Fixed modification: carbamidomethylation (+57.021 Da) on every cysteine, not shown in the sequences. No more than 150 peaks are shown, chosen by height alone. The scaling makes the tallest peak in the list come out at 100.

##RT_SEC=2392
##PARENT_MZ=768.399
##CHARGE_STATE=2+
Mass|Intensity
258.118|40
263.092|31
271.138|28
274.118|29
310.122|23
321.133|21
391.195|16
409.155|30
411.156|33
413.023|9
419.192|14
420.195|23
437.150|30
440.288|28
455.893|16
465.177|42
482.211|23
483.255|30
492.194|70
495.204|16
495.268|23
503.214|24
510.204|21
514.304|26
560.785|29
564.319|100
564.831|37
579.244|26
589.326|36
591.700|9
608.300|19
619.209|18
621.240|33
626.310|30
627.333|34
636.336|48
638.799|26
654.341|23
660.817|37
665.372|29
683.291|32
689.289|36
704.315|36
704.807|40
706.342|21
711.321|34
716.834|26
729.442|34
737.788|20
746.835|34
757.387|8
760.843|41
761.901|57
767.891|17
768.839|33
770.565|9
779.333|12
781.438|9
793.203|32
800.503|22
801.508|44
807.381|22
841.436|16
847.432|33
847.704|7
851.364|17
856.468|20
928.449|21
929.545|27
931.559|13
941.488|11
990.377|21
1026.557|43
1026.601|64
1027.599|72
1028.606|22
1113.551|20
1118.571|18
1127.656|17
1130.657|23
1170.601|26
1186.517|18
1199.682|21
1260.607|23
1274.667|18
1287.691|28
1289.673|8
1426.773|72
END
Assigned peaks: 800.50 y7, 929.55 y8 +E, 1026.60 y9 +P, 1127.66 y10 +T, 564.32 y10 2+, 1287.69 y11 +C, 409.16 b3 +TFC, 510.20 b4 +T, 492.19 b4-H2O, 482.21 a4, 1027.60 y9 M+1, 1028.61 y9 M+2
Sequence: TFCTPEANTLILR [strong]
Mods: only the fixed ones
Intensity explained: 20%
Bonds covered: 5 of 12
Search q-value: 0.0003
Source protein: Uncharacterized protein (CCNA_00906, A0A0H3C6S5)
Neutral mass: 1534.783 Da
Order not fixed by the main ion series: T1-F2, A7-R13

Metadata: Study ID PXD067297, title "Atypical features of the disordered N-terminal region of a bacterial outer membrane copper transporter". This one is from Caulobacter vibrioides NA1000. Sample conditions: strain: NA1000; medium: PYE. The protein sample was treated with trypsin for digestion. Instrument | timsTOF Pro.